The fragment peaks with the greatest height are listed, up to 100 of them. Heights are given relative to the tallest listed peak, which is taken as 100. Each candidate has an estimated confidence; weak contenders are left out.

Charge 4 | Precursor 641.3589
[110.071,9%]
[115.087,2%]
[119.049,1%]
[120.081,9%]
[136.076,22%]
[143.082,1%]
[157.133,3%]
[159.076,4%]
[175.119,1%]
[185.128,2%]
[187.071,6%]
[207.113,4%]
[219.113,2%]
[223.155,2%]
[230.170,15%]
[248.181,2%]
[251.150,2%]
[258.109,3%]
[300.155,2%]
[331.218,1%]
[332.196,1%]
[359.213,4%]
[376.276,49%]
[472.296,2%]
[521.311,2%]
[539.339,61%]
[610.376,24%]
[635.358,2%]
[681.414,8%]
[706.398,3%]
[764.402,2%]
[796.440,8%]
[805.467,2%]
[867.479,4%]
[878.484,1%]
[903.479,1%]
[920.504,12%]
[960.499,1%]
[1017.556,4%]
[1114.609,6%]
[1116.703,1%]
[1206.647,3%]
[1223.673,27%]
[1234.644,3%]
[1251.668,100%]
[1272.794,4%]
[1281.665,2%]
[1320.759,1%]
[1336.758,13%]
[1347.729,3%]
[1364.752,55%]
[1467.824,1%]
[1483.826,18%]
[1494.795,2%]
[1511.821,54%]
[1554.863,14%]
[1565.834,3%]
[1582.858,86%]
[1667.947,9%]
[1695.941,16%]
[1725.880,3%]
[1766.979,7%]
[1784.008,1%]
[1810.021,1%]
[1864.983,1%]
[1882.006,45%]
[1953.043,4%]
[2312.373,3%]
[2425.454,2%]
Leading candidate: [TMT6plex]-ELYERPPHLFAIADAAYK[TMT6plex]
ID confidence: 99%
Modified residues: a TMT 6/10/11-plex tag on the N-terminus and a TMT 6/10/11-plex tag on K18
Chemical formula: C115[13C]8H186N26[15N]2O31
Precursor mass error: +0.7 ppm
Source protein: Unconventional myosin-Id (MYO1D, O94832)
Organism: Homo sapiens
Neutral mass: 2561.406 Da
Order not fixed by the main ion series: none
Marked peaks: 376.276 y1, 539.339 y2, 610.376 y3, 681.414 y4, 796.440 y5, 867.479 y6, 359.213 b1, 472.296 b2, 635.358 b3, 764.402 b4, 920.504 b5, 1017.556 b6, 1114.609 b7, 1251.668 b8, 1364.752 b9, 1511.821 b10, 1582.858 b11, 1695.941 b12, 1766.979 b13, 1882.006 b14, 1953.043 b15, 903.479 b5-NH3, 1234.644 b8-NH3, 1347.729 b9-NH3, 1494.795 b10-NH3, 1565.834 b11-NH3, 1864.983 b14-NH3, 331.218 a1, 1223.673 a8, 1336.758 a9, 1483.826 a10, 1554.863 a11, 1667.947 a12, 115.087 internal-AA-CO, 143.082 internal-AA, 157.133 internal-AI-CO, 159.076 internal-AD-CO, 185.128 internal-AI, 187.071 internal-AD, 219.113 internal-FA, 223.155 internal-HL-CO, 251.150 internal-HL, 258.109 internal-ADA, 300.155 internal-IAD, 332.196 internal-LFA, 110.071 imm(H), 120.081 imm(F), 136.076 imm(Y), 230.170 intact tag

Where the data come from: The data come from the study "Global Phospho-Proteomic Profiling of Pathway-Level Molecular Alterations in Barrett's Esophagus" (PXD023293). Sample origin: Homo sapiens. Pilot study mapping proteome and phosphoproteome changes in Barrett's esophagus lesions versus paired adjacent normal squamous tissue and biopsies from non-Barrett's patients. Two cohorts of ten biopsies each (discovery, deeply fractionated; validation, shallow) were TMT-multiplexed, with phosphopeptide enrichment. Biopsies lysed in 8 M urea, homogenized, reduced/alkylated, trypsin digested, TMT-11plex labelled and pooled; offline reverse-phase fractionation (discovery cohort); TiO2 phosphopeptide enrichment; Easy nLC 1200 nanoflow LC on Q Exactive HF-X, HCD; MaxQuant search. Recorded for this sample: material: esophageal biopsy; multiplexed: Barrett's esophagus, paired adjacent normal and non-Barrett's control biopsies. The peptides result from digestion with trypsin. The peptides were measured on Q Exactive HF-X. Multiply charged fragments may be listed at their singly charged m/z, since the data were charge-deconvoluted.